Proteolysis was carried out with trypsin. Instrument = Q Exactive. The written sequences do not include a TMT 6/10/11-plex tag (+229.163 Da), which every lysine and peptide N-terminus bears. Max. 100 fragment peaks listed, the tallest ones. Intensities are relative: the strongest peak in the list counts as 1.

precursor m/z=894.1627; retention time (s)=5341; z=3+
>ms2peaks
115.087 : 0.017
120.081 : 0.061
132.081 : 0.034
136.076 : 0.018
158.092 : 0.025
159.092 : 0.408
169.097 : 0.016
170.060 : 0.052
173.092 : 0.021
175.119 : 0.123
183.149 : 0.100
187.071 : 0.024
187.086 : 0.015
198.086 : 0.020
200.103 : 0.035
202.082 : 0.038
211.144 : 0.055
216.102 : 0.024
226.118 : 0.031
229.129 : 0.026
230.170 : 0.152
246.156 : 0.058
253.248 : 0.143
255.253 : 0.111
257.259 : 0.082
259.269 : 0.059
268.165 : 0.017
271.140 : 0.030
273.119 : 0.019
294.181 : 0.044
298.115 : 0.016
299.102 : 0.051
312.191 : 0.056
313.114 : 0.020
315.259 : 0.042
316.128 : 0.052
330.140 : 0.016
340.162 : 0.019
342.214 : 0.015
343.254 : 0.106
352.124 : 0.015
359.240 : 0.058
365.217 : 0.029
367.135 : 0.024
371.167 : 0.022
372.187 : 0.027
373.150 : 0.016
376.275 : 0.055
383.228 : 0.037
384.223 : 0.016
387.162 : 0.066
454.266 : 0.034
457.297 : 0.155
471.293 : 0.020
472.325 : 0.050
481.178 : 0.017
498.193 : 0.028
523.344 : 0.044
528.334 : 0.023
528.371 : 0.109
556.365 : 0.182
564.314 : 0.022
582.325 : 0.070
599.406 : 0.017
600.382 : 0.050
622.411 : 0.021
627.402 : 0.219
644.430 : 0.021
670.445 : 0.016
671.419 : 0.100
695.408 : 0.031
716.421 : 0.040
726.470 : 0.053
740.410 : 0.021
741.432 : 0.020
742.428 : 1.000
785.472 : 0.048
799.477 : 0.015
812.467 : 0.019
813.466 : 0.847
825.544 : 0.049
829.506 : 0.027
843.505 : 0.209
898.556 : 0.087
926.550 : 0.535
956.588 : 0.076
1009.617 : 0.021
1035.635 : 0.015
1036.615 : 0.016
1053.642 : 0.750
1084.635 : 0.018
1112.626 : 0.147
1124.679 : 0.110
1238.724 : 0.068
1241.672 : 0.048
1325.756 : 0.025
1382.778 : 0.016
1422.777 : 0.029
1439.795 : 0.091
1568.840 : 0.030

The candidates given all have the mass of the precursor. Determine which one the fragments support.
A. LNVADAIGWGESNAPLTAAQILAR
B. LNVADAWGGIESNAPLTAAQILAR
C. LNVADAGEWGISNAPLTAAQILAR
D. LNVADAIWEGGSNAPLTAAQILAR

D

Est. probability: 99%
Fragment assignments: y1 (175.119), y2 (246.156), y3 (359.240), y4 (472.325), y5 (600.382), y6 (671.419), y8 (843.505), y9 (956.588), y10 (1053.642), y11 (1124.679), y12 (1238.724), y13 (1325.756), y14 (1382.778), y15 (1439.795), y16 (1568.840), b1 (343.254), b2 (457.297), b3 (556.365), b4 (627.402), b5 (742.428), b6 (813.466), b7 (926.550), b8 (1112.626), b9 (1241.672), y1-NH3 (158.092), y2-NH3 (229.129), y3-NH3 (342.214), y10-H2O (1035.635), y10-NH3 (1036.615), y15-NH3 (1422.777), a1 (315.259), a3 (528.371), a4 (599.406), a6 (785.472), a7 (898.556), a8 (1084.635), internal-AP (169.097), internal-TA (173.092), internal-PL-CO (183.149), internal-AD (187.071), internal-AQ (200.103), internal-SN (202.082), internal-PL (211.144), internal-AAQ (271.140), internal-SNA (273.119), internal-PLT-H2O (294.181), internal-PLT (312.191), internal-WE (316.128), internal-GSNA (330.140), internal-TAAQ (372.187), internal-WEG (373.150), internal-APLT (383.228), internal-AAQI (384.223), internal-PLTAA (454.266), internal-PLTAAQ (582.325), imm(W) (159.092), cleaved tag (230.170)